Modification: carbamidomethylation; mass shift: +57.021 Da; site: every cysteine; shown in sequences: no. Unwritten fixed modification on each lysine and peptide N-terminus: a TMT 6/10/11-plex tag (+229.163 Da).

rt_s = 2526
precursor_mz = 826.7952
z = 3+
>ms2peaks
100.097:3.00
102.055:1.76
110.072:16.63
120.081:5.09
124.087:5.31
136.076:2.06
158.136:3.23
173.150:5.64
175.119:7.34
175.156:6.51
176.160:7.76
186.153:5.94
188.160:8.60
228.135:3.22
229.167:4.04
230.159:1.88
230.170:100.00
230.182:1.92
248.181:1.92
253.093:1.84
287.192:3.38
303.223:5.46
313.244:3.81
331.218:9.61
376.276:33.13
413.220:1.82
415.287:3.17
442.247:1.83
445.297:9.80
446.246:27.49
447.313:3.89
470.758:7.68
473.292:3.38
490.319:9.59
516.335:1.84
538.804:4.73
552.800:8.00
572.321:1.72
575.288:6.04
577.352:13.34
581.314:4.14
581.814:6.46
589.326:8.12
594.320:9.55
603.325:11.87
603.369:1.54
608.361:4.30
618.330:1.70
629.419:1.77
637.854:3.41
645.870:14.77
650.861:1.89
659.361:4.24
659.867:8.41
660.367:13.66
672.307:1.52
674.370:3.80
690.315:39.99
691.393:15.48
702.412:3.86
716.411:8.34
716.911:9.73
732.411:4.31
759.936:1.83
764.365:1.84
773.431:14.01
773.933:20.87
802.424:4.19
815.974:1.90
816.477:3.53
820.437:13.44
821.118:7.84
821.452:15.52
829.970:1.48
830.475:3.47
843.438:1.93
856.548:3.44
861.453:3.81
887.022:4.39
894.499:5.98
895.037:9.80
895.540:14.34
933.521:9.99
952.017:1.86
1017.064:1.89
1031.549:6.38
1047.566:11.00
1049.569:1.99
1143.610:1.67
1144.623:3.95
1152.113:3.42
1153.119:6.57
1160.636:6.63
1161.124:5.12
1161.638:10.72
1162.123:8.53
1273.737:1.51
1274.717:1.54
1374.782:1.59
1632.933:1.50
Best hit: TDEDGKTILNLENSNK (confidence 0.99)
PTMs: only the fixed ones
Precursor error: +2.3 ppm
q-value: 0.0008
Protein match: Cell division cycle and apoptosis regulator protein 1 (Ccar1, Q8CH18)
Order not fixed by the main ion series: G5-K6
Fragment ions:
ion	m/z
imm. E	102.055
int LN	228.135
whole tag	230.170
a1	303.223
b1	331.218
y1	376.276
int GK	415.287
b2	446.246
y2-NH3	473.292
y2	490.319
int GKT	516.335
b6++	552.800
b3	575.288
y3	577.352
b7-H2O++	594.320
b7++	603.325
int GKTI	629.419
b8-H2O++	650.861
int EDGK	659.361
b8++	659.867
b4-H2O	672.307
y4-NH3	674.370
b4	690.315
y4	691.393
b9++	716.411
b9++ 13C	716.911
b10++	773.431
b10++ 13C	773.933
y5-H2O	802.424
y5	820.437
precursor-NH3+++	821.118
b11-NH3++	821.452
b11++	829.970
b12++	894.499
y12++	895.037
y12++ 13C	895.540
y6	933.521
y14++	1017.064
y7	1047.566
y9	1273.737
y10	1374.782

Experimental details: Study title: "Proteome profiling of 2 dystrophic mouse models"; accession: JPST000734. Derived from Mus musculus. Proteolytic enzyme: trypsin. Fragmentation by HCD; spectra measured on Q Exactive.